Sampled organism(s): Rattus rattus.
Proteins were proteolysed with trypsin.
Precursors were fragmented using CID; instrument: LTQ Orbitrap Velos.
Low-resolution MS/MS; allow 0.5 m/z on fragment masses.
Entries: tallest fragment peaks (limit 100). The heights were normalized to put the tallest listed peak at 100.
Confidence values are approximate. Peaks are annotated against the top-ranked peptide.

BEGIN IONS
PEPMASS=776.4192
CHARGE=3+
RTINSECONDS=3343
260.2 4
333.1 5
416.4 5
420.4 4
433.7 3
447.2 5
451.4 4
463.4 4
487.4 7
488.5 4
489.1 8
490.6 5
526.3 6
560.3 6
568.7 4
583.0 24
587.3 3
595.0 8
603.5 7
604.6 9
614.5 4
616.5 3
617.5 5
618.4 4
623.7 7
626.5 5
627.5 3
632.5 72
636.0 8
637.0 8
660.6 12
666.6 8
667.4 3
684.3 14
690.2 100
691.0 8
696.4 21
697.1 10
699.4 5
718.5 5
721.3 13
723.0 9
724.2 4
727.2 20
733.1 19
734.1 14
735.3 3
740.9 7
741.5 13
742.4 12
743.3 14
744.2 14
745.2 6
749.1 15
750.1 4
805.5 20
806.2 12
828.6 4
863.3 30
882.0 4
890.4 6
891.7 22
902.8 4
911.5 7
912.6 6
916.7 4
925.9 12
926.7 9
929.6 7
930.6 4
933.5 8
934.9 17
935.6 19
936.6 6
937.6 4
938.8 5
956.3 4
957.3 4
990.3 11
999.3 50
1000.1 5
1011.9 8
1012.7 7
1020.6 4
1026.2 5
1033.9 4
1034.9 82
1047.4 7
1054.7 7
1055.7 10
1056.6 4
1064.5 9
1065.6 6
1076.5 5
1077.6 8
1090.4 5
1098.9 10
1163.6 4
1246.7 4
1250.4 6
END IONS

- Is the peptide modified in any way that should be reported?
  Yes, the following: an iTRAQ 8-plex tag on the N-terminus, an iTRAQ 8-plex tag on K1 and oxidation on M8.

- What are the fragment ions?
  y2 +QL 260.2; y7 718.5; y10 +QM[Oxidation]A 1064.5; y11 +V 1163.6; b5++ 583.0; b6++ +V 632.5; b7++ +Q 696.4; b9++ +M[Oxidation]A 805.5; b10++ +D 863.3; b11++ +G 891.7; b12++ +S 934.9; b13++ +Q 999.3; b14++ +A 1034.9; b15++ +Q 1098.9; b13-H2O++ 990.3; y10 M+1 1065.6

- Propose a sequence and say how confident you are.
  1. [iTRAQ8plex]-K[iTRAQ8plex]ENALVQM[Oxidation]ADGSQAQL, near certain

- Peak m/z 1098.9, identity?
  The peak at m/z 1098.9 is b15++: the first 15 residues (KENALVQMADGSQAQ), charge 2+.

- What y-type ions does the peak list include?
  y2, y7, y10 and y11.

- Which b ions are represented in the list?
  b5, b6, b7, b9, b10, b11, b12, b13, b14 and b15.